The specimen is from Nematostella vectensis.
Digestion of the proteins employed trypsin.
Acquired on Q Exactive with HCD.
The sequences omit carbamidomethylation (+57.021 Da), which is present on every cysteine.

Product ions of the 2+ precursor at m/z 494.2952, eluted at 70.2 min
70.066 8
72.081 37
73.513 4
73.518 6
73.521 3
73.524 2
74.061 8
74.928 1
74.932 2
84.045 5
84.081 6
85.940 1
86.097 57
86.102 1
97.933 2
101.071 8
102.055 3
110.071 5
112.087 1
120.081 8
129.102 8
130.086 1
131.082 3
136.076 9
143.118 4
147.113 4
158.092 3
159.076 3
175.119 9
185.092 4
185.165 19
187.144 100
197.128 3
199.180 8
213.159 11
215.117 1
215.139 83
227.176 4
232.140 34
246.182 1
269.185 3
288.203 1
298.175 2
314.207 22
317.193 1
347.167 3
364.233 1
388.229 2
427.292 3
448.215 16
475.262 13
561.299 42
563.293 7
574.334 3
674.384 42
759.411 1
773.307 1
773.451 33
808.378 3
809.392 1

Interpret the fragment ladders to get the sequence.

Given a precursor m/z of 494.2952 and a charge of 2+, the neutral mass equals 986.576 Da.

Beginning at water plus a proton (19.018), read the y ions from the C-terminus:
y1 175.119: +156.101 = R
y2 232.140: +57.021 = G
y3 347.167: +115.027 = D
y4 448.215: +101.048 = T
y5 561.299: +113.084 = L/I
y6 674.384: +113.085 = L/I
y7 773.451: +99.067 = V
Last y -> MH+ (whole peptide): 214.13 = perhaps L/I + T (order unknown)

b series (read from the N-terminus; start 1.007, a proton):
b2 215.139: +214.132 = perhaps L/I + T (order unknown)
b3 314.207: +99.068 = V
b4 427.292: +113.085 = L/I

Reading, N- to C-terminus: [214.132]VLLTDGR (unresolved stretches are given as masses). Read L as L or I.

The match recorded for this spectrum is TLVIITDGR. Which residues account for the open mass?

TL weighs 214.132, for the gap of 214.132.
Calculated mass 986.576 Da; observed 986.576 Da.

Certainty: 0.99
Ion assignments: 72.081 V immonium; 74.061 a1; 86.097 L/I immonium; 112.087 R-NH3 immonium; 158.092 y1-NH3; 175.119 y1; 185.165 internal LV-CO; 187.144 a2; 197.128 b2-H2O; 199.180 internal II-CO; 213.159 internal LV; 215.117 y2-NH3; 215.139 b2; 227.176 internal II; 232.140 y2; 314.207 b3; 347.167 y3; 427.292 b4; 448.215 y4; 561.299 y5; 674.384 y6; 773.451 y7